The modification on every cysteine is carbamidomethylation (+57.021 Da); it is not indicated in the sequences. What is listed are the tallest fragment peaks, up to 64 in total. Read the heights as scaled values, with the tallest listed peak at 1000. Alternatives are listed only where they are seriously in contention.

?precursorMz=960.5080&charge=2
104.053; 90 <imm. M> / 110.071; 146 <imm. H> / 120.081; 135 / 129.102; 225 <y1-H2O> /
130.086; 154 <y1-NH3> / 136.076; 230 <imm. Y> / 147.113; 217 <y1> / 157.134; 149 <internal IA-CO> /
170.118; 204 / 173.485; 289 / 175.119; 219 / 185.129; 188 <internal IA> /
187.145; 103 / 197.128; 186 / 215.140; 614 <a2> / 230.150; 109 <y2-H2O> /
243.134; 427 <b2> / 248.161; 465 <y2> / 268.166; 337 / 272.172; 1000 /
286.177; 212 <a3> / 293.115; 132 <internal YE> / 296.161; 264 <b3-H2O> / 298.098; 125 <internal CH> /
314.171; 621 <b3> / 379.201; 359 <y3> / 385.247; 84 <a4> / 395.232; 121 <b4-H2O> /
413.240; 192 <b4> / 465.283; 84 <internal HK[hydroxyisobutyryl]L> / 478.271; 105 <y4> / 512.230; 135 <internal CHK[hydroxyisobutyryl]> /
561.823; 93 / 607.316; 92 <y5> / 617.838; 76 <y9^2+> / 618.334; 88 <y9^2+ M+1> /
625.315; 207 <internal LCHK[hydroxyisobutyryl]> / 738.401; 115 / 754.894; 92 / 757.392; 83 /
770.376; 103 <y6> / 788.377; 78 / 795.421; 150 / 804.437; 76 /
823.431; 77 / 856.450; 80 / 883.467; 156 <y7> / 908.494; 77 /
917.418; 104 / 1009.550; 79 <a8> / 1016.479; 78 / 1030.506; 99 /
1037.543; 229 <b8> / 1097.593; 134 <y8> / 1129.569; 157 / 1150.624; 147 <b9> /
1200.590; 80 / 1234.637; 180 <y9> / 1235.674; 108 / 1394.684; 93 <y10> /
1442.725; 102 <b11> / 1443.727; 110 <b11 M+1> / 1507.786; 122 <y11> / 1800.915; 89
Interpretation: EIAVLCHK[hydroxyisobutyryl]LYEVMTK [fairly confident]
Formula: C86H142N20O25S2
Calculated monoisotopic mass: 1918.9896 Da
Precursor mass error: +6.1 ppm
Share of listed intensity explained: 64%
Order not shown by the fragments: E1-I2

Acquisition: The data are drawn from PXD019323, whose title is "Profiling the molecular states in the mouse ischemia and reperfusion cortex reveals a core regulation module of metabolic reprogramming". Species of origin: Mus musculus. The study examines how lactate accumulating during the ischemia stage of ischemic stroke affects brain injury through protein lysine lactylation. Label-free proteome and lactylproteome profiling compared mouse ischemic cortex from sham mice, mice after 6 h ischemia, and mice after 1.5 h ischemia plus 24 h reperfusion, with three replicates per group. Enzyme: trypsin. Note that the data were acquired on Q Exactive Plus with HCD fragmentation.